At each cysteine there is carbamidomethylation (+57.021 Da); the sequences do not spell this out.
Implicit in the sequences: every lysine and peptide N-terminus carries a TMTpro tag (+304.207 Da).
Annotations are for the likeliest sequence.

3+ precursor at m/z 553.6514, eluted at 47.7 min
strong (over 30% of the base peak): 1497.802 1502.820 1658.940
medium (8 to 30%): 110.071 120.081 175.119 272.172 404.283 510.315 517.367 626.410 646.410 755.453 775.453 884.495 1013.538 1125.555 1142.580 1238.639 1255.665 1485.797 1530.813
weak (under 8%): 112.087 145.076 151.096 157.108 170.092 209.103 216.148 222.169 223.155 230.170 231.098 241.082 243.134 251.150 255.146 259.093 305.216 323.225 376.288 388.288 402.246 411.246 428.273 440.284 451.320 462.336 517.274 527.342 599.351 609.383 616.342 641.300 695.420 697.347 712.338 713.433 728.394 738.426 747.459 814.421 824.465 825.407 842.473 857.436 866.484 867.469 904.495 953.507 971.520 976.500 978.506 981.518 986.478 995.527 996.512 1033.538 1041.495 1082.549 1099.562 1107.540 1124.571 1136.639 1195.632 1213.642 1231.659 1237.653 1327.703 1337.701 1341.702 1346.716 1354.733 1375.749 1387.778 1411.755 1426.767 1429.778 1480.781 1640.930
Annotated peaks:
1658.940  prec
1255.665  y10
646.410  b3
884.495  y7
404.283  b1
755.453  y6
1013.538  y8
775.453  b4
517.367  b2
626.410  y5
1238.639  y10-NH3
1142.580  y9
272.172  y2
510.315  y4-NH3
1125.555  y9-NH3
175.119  y1
904.495  b5
609.383  y5-NH3
738.426  y6-NH3
996.512  y8-NH3
867.469  y7-NH3
1033.538  b6
305.216  tag ion
527.342  y4
411.246  y3-NH3
112.087  imm. R-NH3
376.288  a1
255.146  y2-NH3
995.527  y8-H2O
428.273  y3
1124.571  y9-H2O
1387.778  b9
866.484  y7-H2O
747.459  a4
1237.653  y10-H2O
157.108  y1-H2O
Putative IDs:
1. VIEEEEVVRPR, 99%
Monoisotopic mass: 1657.9324 Da; Precursor mass error: -0.0 ppm; Matched intensity: 52%; Backbone bonds with an ion: 10 of 10; Measured neutral mass: 1657.932 Da; Residues the ladder does not order: none

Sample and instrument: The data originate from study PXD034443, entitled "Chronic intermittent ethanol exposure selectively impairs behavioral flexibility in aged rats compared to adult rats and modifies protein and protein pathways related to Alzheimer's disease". Organism of origin: Rattus norvegicus. Experimental condition: material: hippocampus; time: young adult (8 weeks old at start); tmt mix: ethanol gavage and water gavage rats; fraction: 11. The protein sample was treated with trypsin for digestion. The data come from Q Exactive HF.